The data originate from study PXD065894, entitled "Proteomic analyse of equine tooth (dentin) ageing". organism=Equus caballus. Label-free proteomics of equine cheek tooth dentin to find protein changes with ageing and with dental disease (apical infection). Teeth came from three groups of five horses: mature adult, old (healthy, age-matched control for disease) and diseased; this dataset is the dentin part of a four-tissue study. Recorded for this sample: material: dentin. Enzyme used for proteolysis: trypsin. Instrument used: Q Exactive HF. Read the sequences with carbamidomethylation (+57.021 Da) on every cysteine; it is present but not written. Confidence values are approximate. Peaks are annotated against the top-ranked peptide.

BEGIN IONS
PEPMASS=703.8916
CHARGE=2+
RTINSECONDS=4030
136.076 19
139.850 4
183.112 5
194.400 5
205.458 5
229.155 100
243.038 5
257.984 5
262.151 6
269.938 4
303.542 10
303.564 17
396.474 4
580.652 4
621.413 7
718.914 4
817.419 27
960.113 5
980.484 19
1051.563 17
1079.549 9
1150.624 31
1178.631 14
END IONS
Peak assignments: 229.16 = y2 +PL, 817.42 = b7, 980.48 = b8 +Y, 1079.55 = b9 +V, 1178.63 = b10 +V, 1051.56 = a9, 1150.62 = a10, 136.08 = imm Y
Suggested sequence: RPVTFTDYVVPL
ID confidence: 0.85
Lower-ranked matches: none found
Modified residues: none
Molecular formula: C67H103N15O18
Error: +5.8 ppm
Backbone bonds with an ion: 4 of 11
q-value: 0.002
Protein: Coagulation factor VII (F7, F7ABW7)
Position in protein: 290-301
Measured neutral mass: 1405.769 Da